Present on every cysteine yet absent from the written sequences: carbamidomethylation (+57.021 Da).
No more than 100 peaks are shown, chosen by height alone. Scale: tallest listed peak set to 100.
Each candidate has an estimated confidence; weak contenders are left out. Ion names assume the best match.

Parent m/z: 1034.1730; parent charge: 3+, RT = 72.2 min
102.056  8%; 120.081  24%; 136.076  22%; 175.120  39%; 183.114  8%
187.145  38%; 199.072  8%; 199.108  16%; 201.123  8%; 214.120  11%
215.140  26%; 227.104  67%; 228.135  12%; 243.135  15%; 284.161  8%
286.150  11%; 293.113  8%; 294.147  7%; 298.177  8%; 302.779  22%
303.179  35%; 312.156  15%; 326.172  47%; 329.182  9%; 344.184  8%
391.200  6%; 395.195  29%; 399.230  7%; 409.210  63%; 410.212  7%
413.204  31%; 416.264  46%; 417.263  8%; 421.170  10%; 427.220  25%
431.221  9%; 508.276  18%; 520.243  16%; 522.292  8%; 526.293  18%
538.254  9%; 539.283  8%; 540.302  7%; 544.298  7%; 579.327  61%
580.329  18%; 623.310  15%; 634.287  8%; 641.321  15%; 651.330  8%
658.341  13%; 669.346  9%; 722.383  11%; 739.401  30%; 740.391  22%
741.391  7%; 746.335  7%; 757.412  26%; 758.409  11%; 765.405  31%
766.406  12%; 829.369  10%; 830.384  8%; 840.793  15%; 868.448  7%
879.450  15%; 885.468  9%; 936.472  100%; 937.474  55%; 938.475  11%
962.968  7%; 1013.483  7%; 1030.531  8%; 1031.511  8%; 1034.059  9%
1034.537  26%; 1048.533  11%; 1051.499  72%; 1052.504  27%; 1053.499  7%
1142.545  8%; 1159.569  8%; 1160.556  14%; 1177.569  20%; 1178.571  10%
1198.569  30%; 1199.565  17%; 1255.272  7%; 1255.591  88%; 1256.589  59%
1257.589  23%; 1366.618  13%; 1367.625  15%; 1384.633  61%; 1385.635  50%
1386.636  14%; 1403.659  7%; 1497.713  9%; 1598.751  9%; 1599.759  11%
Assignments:
  175.12 y(1) +R
  303.18 y(2) +Q
  416.26 y(3) +L
  579.33 y(4) +Y
  765.41 y(5) +W
  879.45 y(6) +N
  936.47 y(7) +G
  1051.50 y(8) +D
  1198.57 y(9) +F
  1255.59 y(10) +G
  1384.63 y(11) +E
  1497.71 y(12) +I
  1598.75 y(13) +T
  544.30 b(5)
  658.34 b(6) +N
  757.41 b(7) +V
  885.47 b(8) +Q
  1048.53 b(9) +Y
  1177.57 b(10) +E
  1403.66 b(12) +PE
  286.15 y(2)-NH3
  1366.62 y(11)-H2O
  199.07 b(2)-H2O
  312.16 b(3)-H2O
  413.20 b(4)-H2O
  526.29 b(5)-H2O
  641.32 b(6)-NH3
  739.40 b(7)-H2O
  740.39 b(7)-NH3
  868.45 b(8)-NH3
  1030.53 b(9)-H2O
  1031.51 b(9)-NH3
  1159.57 b(10)-H2O
  1160.56 b(10)-NH3
  102.06 a(1)
  183.11 int(SL-H2O)
  187.15 int(LT-CO)
  199.11 int(EP-CO)
  201.12 int(SL)
  214.12 int(NV)
  215.14 int(LT)
  227.10 int(EP)
  228.14 int(LN)
  243.14 int(IE)
  293.11 int(YE)
  326.17 int(PEV)
  329.18 int(TLN)
  344.18 int(TIE)
  391.20 int(VQY)
  421.17 int(QYE)
  427.22 int(PEVT)
  520.24 int(VQYE)
  540.30 int(PEVTI)
  669.35 int(PEVTIE)
  120.08 imm F
  136.08 imm Y
  417.26 y(3) M+1
  580.33 y(4) M+1
  741.39 b(7)-NH3 M+1
  758.41 b(7) M+1
  766.41 y(5) M+1
  937.47 y(7) M+1
  938.48 y(7) M+2
  1052.50 y(8) M+1
  1053.50 y(8) M+2
  1178.57 b(10) M+1
  1199.57 y(9) M+1
  1256.59 y(10) M+1
  1257.59 y(10) M+2
  1367.63 y(11)-H2O M+1
  1385.64 y(11) M+1
  1386.64 y(11) M+2
  1599.76 y(13) M+1
Call: ESLTLNVQYEPEVTIEGFDGNWYLQR (confidence 0.99)
Modified residues: none | Chemical formula: C140H206N34O46 | Calculated mass: 3099.4825 Da | Backbone bonds with an ion: 20 of 25 | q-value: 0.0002 | Precursor neutral mass: 3099.497 Da

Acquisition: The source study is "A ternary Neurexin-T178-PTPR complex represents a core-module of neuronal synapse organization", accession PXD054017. Species in the dataset: Mus musculus and Rattus norvegicus. The peptides result from digestion with trypsin. These are HCD spectra.